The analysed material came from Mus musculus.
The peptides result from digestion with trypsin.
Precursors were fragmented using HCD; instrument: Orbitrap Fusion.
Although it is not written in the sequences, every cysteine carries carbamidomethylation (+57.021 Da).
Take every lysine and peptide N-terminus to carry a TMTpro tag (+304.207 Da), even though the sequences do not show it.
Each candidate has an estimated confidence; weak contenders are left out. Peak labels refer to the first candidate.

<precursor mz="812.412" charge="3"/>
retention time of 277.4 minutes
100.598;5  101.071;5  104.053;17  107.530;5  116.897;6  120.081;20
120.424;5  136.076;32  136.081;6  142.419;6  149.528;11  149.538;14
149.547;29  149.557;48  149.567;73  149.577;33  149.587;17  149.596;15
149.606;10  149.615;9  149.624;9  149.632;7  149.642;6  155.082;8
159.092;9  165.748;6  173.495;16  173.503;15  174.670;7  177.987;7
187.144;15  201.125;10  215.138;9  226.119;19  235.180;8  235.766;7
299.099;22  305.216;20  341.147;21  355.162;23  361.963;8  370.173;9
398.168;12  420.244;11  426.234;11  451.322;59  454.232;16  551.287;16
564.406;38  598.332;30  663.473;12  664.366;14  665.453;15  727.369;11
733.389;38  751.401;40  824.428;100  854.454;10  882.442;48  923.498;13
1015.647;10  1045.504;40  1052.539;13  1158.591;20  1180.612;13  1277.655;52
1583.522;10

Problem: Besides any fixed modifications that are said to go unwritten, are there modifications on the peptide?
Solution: No, nothing to report.

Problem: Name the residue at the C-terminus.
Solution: R (arginine).

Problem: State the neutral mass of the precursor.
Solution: Taking the proton mass 1.00728 off the m/z and then multiplying by 3 gives 2434.214 Da.

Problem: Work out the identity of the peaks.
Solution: 824.428 [y8], 1277.655 [y13], 882.442 [b5], 751.401 [b4], 1045.504 [b6], 733.389 [b4-H2O], 136.076 [imm. Y], 598.332 [y6], 355.162 [internal-PGAE], 1158.591 [b7], 305.216 [cleaved tag], 226.119 [internal-PGA], 104.053 [imm. M], 551.287 [b2], 454.232 [internal-PGAEV], 664.366 [b3], 923.498 [y9], 1180.612 [y12], 1052.539 [y10], 727.369 [y7], 420.244 [b1]

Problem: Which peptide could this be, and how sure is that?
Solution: DMISMYLPGAEVPEPAAPSR - secure, 99%

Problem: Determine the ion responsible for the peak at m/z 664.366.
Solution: The peak at m/z 664.366 is b3: the first 3 residues (DMI), charge 1+.

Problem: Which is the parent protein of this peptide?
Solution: Transcription factor SOX-2 (Sox2, P48432), residues 274 to 293.

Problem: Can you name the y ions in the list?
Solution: y6, y7, y8, y9, y10, y12 and y13.

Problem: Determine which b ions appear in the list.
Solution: b1, b2, b3, b4, b5, b6 and b7.